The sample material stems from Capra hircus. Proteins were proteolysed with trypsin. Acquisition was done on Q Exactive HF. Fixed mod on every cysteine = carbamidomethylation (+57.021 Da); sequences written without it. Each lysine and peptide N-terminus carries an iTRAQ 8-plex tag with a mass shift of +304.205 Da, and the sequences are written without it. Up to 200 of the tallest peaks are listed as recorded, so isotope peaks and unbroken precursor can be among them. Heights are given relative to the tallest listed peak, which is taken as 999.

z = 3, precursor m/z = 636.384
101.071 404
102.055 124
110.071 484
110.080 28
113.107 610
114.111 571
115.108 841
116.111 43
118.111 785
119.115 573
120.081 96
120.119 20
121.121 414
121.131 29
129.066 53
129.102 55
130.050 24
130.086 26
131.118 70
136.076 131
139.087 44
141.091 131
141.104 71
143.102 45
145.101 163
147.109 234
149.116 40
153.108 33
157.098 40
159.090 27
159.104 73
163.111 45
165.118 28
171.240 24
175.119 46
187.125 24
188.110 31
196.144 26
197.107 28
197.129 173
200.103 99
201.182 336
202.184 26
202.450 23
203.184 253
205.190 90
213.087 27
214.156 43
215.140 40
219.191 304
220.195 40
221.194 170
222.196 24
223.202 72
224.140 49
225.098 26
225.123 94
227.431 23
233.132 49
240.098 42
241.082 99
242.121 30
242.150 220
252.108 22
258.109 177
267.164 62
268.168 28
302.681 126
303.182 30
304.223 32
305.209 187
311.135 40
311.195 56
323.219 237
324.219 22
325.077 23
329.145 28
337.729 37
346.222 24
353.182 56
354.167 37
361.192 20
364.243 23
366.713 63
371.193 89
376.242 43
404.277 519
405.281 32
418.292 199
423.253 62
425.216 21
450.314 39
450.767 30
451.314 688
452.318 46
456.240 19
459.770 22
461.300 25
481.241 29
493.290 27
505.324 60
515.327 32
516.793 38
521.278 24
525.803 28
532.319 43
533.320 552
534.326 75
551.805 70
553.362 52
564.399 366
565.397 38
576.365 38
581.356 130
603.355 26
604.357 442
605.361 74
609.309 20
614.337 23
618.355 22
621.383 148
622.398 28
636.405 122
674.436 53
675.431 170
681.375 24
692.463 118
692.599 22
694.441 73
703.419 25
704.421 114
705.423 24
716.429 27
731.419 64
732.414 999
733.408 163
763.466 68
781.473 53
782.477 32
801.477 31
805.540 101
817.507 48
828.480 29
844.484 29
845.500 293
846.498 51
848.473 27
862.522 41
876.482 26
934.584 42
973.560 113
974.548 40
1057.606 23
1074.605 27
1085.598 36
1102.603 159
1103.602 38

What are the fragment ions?
| m/z | ion |
|---|---|
| 451.314 | y1 +K |
| 564.399 | y2 +L |
| 692.463 | y3 +Q |
| 805.540 | y4 +L |
| 934.584 | y5 +E |
| 404.277 | b1 +V |
| 533.320 | b2 +E |
| 604.357 | b3 +A |
| 732.414 | b4 +Q |
| 845.500 | b5 +L |
| 973.560 | b6 +Q |
| 1102.603 | b7 +E |
| 675.431 | y3-17 |
| 828.480 | b5-17 |
| 505.324 | a2 |
| 576.365 | a3 |
| 704.421 | a4 |
| 817.507 | a5 |
| 1074.605 | a7 |
| 311.135 | int(EAQ-18) |
| 329.145 | int(EAQ) |
| 353.182 | int(LQE-18) |
| 371.193 | int(LQE) |
| 101.071 | Q immonium |
| 102.055 | E immonium |
| 305.209 | tag ion |
| 113.107 | reporter |
| 114.111 | reporter |
| 115.108 | reporter |
| 116.111 | reporter |
| 118.111 | reporter |
| 119.115 | reporter |
| 120.119 | reporter |
| 121.121 | reporter |
| 405.281 | b1 iso1 |
| 452.318 | y1 iso1 |
| 534.326 | b2 iso1 |
| 605.361 | b3 iso1 |
| 705.423 | a4 iso1 |
| 846.498 | b5 iso1 |
| 1103.602 | b7 iso1 |

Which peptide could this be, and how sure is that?
VEAQLQELQLK
Reliability: near certain